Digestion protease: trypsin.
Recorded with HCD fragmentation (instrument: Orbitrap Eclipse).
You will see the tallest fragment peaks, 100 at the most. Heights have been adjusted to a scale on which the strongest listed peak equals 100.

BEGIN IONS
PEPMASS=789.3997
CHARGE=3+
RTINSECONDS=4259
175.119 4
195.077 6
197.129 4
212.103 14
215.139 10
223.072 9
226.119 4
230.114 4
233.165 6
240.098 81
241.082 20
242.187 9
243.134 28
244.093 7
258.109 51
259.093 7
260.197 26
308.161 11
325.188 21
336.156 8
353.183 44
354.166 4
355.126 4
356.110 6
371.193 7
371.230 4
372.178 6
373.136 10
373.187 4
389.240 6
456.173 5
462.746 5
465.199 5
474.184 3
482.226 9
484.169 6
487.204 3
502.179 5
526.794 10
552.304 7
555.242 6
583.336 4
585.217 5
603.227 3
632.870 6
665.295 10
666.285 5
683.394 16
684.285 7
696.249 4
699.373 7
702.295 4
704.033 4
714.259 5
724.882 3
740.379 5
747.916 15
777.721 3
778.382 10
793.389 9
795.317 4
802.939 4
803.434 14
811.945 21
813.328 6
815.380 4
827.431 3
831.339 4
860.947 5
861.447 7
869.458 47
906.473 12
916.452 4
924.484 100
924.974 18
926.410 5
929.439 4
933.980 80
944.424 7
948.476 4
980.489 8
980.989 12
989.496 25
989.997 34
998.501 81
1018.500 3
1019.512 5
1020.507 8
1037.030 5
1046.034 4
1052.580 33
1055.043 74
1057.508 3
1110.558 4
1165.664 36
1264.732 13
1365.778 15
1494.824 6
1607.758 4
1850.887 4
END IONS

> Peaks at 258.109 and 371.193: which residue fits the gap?
The gap is 113.084, which matches leucine or isoleucine (L/I), residue mass 113.084.

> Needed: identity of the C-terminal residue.
It is lysine (K).

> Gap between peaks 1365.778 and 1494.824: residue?
The gap is 129.046, which matches glutamate (E), residue mass 129.043.

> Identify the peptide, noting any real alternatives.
{"EQLEEDQETVLKPQFYEIK": 0.99}

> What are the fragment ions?
  215.139 internal LE-CO
  226.119 internal PQ
  230.114 a2
  240.098 b2-H2O
  241.082 b2-NH3
  242.187 y2-H2O
  243.134 internal LE
  244.093 internal DQ
  258.109 b2
  259.093 internal EE
  260.197 y2
  353.183 b3-H2O
  354.166 b3-NH3
  355.126 internal EDQ-H2O
  371.193 b3
  371.230 y3-H2O
  372.178 internal LEE
  373.136 internal EDQ
  373.187 internal PQF
  389.240 y3
  462.746 y7²⁺
  474.184 internal DQET
  482.226 b4-H2O
  487.204 internal LEED
  502.179 internal EEDQ
  526.794 y8²⁺
  552.304 y4
  583.336 y9²⁺
  632.870 y10²⁺
  665.295 internal PQFYE
  683.394 y11²⁺
  699.373 y5
  747.916 y12²⁺
  778.382 internal PQFYEI
  802.939 y13-H2O²⁺
  803.434 y13-NH3²⁺
  811.945 y13²⁺
  827.431 y6
  860.947 y14-NH3²⁺
  861.447 y14-NH3²⁺ iso1
  869.458 y14²⁺
  906.473 y7-H2O
  924.484 y7
  924.974 y15-H2O²⁺
  933.980 y15²⁺
  989.496 y16-H2O²⁺
  989.997 y16-NH3²⁺
  998.501 y16²⁺
  1046.034 y17-H2O²⁺
  1052.580 y8
  1055.043 y17²⁺
  1165.664 y9
  1264.732 y10
  1365.778 y11
  1494.824 y12